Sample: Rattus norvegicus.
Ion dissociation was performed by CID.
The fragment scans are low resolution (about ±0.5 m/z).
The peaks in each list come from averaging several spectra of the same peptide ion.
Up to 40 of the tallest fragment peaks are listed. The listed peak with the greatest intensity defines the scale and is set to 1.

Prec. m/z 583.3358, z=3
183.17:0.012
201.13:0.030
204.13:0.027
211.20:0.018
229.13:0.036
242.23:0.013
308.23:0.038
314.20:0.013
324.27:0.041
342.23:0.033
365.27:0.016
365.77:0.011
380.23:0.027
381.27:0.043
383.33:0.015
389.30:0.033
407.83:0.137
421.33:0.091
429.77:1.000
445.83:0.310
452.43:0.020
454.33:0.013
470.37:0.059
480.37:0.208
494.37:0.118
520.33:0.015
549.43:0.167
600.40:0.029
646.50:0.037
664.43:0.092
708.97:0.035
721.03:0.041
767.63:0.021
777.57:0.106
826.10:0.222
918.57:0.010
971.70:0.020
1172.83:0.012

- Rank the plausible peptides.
  PPILKPMLPPNAFQGK
Probability: 99%
Alternative assignments: none in contention

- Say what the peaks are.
  204.13 = y2; 308.23 = b3; 381.27 = y7++; 389.30 = b7++; 421.33 = b4; 429.77 = y8++; 445.83 = b8++; 494.37 = b9++; 549.43 = b5; 646.50 = b6; 664.43 = y6; 708.97 = b13++; 721.03 = y13++; 777.57 = b7; 826.10 = y15++

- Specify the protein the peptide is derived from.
  2,4-dienoyl-CoA reductase [(3E)-enoyl-CoA-producing], mitochondrial (Decr1, Q64591), residues 45 to 60.